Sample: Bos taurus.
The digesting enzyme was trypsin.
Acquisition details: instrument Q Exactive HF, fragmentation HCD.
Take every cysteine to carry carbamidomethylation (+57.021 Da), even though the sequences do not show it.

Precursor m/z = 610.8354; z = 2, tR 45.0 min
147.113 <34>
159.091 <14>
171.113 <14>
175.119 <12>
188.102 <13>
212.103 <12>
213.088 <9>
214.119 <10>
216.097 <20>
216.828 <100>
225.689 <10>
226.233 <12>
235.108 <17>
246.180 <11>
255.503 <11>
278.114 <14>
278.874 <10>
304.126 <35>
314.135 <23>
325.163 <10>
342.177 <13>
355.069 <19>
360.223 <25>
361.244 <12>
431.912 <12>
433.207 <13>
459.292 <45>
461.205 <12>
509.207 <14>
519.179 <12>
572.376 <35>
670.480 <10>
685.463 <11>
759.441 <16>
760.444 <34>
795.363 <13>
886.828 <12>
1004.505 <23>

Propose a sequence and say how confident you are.
GSYNNIIVNVK
Confidence in the match: confident, 99%

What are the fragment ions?
y4 (459.292); y5 (572.376); y1 (147.113); y3 (360.223); internal-NNI (342.177); b5-NH3 (519.179); y2 (246.180); y6 (685.463)

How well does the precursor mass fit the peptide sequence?
theoretical_mz=610.8353; error=+0.1 ppm.